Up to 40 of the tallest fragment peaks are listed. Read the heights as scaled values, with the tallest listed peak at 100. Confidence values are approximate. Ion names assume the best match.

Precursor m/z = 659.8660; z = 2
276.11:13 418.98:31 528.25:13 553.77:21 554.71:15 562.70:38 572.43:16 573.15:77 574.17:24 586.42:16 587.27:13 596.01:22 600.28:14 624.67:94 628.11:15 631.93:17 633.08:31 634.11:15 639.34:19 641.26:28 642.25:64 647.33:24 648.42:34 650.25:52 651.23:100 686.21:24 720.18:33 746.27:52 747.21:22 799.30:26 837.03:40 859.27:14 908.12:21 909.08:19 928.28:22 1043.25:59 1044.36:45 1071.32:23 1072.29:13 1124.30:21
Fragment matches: b2 = 276.11, y5 = 573.15, y5 13C = 574.17, y10 2+ = 586.42, b5 = 633.08, b5 13C = 634.11, y6 = 686.21, b6 = 746.27, b6 13C = 747.21, y7 = 799.30, y8 = 928.28, y9 = 1043.25, y9 13C = 1044.36, b9 = 1071.32, b9 13C = 1072.29
Candidates, best first:
  FKDEIIPVETK, probability 0.99
Modified residues: none; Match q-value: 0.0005; Precursor neutral mass: 1317.717 Da

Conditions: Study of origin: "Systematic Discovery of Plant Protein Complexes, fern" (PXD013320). Sample species: Ceratopteris richardii. Conditions of this sample: run type: fraction series; material: frond extract; extract: native extract, size exclusion chromatography. The protein sample was treated with trypsin for digestion. Acquisition instrument: Orbitrap Fusion. Low-resolution MS/MS; allow 0.5 m/z on fragment masses.